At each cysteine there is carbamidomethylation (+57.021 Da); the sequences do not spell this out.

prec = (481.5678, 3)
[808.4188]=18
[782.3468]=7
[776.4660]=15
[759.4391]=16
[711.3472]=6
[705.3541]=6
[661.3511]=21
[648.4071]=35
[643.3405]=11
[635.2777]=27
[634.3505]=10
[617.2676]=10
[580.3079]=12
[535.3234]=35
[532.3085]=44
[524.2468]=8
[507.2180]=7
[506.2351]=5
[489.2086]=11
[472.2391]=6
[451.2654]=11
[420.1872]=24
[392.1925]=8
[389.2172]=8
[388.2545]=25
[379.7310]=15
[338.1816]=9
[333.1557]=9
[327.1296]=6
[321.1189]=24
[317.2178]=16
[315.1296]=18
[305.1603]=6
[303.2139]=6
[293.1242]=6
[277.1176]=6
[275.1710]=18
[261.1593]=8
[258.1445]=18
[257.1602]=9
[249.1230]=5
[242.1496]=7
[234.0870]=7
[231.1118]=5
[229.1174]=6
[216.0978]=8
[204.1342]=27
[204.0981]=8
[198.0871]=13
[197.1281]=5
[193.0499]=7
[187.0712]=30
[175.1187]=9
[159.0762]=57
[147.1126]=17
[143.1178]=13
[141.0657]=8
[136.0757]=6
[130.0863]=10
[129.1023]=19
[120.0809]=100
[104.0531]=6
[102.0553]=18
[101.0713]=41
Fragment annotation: y1 +K at 147.1126; y2 +G at 204.1342; y3 +L at 317.2178; y4 +A at 388.2545; y6 +GS at 532.3085; y7 +E at 661.3511; y8 +F at 808.4188; y1-H2O at 129.1023; y1-NH3 at 130.0863; y6-NH3^2+ at 258.1445; y7-H2O at 643.3405; internal-GSA-H2O at 198.0871; internal-GSA at 216.0978; internal-ALG at 242.1496; immonium Q at 101.0713; immonium E at 102.0553; immonium F at 120.0809; immonium Y at 136.0757
Suggested sequence: [Acetyl]-DYVSQFEGSALGK (0.90)
Modifications: acetylation on the N-terminus
Molecular formula: C64H95N15O23
Calculated mass: 1441.6725 Da
Error: +6.3 ppm
Matched intensity: 42%
Source protein: Apolipoprotein A-I (APOA1, P02647)
Species: Homo sapiens
Observed mass: 1441.682 Da

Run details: In terms of species, the sample is from Homo sapiens. Conditions of this sample: extract: depleted plasma, basic reversed-phase peptide fraction; fraction: 6. Digestion enzyme: trypsin. Fragmentation used: HCD.